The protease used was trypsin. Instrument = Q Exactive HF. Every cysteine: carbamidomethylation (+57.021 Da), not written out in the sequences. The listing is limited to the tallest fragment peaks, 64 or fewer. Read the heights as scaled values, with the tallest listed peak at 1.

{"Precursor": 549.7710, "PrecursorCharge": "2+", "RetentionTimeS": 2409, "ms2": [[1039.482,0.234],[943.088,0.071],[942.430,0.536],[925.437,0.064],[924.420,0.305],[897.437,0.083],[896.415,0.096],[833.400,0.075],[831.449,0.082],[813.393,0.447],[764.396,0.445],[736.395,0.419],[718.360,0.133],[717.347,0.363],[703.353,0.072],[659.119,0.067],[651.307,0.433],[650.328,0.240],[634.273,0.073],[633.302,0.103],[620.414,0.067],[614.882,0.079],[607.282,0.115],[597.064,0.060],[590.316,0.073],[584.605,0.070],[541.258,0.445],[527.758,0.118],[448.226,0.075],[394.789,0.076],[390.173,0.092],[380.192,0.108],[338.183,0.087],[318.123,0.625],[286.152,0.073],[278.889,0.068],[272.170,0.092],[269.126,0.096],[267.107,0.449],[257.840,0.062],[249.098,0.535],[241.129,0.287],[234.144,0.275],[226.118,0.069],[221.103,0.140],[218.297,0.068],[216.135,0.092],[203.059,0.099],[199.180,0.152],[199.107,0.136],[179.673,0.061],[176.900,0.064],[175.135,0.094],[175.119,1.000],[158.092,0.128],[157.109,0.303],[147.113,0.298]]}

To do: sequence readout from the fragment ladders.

The precursor's neutral mass is 1097.527 Da, given m/z 549.7710 and charge 2+.

Start at 19.018 (water plus a proton) and follow the y series from the C-terminus:
y1 175.119: +156.101 = R
y3 448.226: +273.107 = a gap, perhaps C(+57.02) + L/I, or S + W
y5 650.328: +202.102 = possibly T + T
y6 813.393: +163.065 = Y
y7 942.430: +129.037 = E
MH+ - last y ion: 156.10 = R

We read the b series from the N-terminus, starting from a proton (1.007):
b2 286.152: +285.145 = a gap, perhaps E + R, or V + W
b(n) 651.307: +365.155 = unidentified residues
b(n) 764.396: +113.089 = L/I
b(n) 924.420: +160.024 = C(+57.02)
(MH+ - H2O) less the final b ion: 156.10 = R

From these steps alone: REY<gap 202.102>LCR. Each L may be isoleucine.

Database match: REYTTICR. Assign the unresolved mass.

Gap 202.102 -> TT (202.095)
Whole peptide: calculated 1097.529 Da, measured 1097.527.

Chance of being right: 0.99
Fragment ions: y1 175.119; y2-17 318.123; y7 942.430; y6 813.393; b6 764.396; precursor-17(2+) 541.258; b5 651.307; a6 736.395; b7 924.420; y1-18 157.109; y5 650.328; y1-17 158.092; b5-18 633.302; b2-17 269.126; y3 448.226; b5-17 634.273; b2 286.152